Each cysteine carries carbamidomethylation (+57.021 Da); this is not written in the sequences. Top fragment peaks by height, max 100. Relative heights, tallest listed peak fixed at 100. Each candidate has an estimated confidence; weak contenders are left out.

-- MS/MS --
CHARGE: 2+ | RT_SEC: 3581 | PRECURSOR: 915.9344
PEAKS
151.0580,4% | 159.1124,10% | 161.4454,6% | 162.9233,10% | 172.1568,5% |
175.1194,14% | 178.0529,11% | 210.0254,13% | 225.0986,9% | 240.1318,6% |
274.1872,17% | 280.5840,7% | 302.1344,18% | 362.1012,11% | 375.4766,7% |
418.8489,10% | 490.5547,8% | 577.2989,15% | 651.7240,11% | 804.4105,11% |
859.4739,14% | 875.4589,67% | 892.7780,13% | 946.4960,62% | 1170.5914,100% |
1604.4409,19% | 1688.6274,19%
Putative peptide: SVDMDISHAAQVSSEVR
How sure: very high, 99%
Theoretical neutral mass: 1829.8578 Da
Mass error: -1.9 ppm
Matched intensity: 65%
Backbone bonds with an ion: 7 of 16
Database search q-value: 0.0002
Observed mass: 1829.854 Da
Order taken from the database: S1-D3, M4-I6, S7-H8, A10-V12, S13-E15
Interpreted peaks: a2 159.1124, y1 175.1194, int SH 225.0986, y2 274.1872, b3 302.1344, int DMD 362.1012, y5 577.2989, y8 875.4589, y9 946.4960, y11 1170.5914

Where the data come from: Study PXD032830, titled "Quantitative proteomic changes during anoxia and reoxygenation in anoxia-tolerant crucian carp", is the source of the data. Sample conditions: organism: Carassius carassius. Digestion protease: trypsin. Run on Q Exactive.